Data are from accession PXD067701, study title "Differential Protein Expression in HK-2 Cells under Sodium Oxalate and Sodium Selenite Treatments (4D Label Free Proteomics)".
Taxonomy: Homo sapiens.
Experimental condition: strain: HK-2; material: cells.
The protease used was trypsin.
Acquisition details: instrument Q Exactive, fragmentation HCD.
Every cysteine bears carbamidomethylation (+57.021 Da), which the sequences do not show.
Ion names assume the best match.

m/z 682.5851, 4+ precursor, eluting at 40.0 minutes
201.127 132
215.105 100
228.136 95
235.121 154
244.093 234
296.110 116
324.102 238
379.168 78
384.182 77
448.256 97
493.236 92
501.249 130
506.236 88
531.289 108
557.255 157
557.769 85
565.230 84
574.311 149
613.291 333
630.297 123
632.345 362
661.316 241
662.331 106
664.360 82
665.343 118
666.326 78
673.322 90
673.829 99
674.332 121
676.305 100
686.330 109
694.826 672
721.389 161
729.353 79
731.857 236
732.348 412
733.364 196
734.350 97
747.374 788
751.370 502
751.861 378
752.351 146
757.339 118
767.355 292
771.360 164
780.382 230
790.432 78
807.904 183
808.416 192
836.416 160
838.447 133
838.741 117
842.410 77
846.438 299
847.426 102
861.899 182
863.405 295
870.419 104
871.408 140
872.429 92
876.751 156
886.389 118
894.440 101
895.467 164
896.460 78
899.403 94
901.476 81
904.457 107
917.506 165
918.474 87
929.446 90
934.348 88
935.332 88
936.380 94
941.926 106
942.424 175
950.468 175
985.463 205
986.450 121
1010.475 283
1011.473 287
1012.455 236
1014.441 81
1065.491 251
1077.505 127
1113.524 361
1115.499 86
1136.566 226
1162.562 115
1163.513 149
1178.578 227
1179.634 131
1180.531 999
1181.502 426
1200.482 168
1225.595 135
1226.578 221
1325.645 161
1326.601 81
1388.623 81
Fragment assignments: 501.25 y3 +YYR, 630.30 y4 +E, 767.36 y5 +H, 384.18 y5^2+, 1010.48 y7 +DK, 613.29 y9^2+ +SQ, 1388.62 y10 +Y, 694.83 y10^2+, 751.37 y11^2+ +L, 807.90 y12^2+ +L, 929.45 y14^2+ +DQ, 876.75 y20^3+, 215.11 b2 +VD, 757.34 b6, 379.17 b6^2+, 870.42 b7 +I, 985.46 b8 +D, 493.24 b8^2+, 1113.52 b9 +Q, 557.26 b9^2+, 1226.58 b10 +L, 751.86 b12^2+ +LY, 863.41 y13-NH3^2+, 1011.47 y7 isotope
Candidate: VDERPCIDQLLYSQDKHEYYR
Estimated confidence: 0.99
Formula: C119H179N33O39S; Precursor error: +13.0 ppm; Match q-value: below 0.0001; Taxon: Homo sapiens; Neutral mass: 2726.311 Da; Residues the ladder does not order: E3-C6, S13-Q14, D15-K16, Y19-R21